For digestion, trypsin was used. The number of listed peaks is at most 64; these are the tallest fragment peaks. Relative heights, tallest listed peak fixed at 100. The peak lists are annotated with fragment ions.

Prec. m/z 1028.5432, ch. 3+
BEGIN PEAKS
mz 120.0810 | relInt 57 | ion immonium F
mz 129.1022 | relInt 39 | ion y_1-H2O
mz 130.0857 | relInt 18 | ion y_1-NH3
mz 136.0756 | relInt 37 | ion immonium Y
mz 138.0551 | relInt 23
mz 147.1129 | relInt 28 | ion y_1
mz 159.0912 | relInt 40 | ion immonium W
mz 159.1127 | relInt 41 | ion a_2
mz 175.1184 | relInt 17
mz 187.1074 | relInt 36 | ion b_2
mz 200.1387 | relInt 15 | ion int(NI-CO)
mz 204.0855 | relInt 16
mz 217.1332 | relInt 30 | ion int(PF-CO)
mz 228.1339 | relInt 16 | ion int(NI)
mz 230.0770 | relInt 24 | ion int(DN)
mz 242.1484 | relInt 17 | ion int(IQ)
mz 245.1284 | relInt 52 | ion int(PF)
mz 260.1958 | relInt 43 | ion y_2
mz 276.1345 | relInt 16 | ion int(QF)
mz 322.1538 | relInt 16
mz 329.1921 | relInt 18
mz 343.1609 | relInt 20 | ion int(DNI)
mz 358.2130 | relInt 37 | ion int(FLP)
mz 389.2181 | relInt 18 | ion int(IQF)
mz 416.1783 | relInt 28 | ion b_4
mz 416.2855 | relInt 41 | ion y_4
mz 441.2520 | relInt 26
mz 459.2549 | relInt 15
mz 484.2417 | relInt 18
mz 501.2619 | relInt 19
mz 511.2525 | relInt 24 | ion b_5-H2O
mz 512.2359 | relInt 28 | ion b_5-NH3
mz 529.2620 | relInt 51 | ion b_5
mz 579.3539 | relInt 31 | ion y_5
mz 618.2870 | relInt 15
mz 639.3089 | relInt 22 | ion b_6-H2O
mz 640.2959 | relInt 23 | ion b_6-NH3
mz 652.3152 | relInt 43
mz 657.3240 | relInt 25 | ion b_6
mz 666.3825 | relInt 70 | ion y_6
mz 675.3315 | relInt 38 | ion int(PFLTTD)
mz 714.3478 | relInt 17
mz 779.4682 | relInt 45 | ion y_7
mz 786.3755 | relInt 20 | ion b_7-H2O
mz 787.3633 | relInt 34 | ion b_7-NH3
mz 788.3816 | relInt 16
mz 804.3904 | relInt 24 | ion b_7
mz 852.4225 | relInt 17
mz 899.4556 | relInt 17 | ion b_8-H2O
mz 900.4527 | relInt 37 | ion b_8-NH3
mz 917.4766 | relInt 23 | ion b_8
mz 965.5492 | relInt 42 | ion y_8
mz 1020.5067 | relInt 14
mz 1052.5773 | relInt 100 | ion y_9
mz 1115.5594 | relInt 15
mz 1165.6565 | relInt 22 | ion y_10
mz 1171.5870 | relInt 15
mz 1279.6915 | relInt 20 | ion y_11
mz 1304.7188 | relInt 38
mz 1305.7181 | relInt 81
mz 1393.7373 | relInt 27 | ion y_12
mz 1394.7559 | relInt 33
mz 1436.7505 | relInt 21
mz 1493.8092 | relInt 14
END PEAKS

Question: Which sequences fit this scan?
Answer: SVDNIQFLPFLTTDVNNLSWLSYGVLK (prob. 99%)

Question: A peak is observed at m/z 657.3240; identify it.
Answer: m/z 657.3240: b_6, the first 6 residues (SVDNIQ), charge 1+.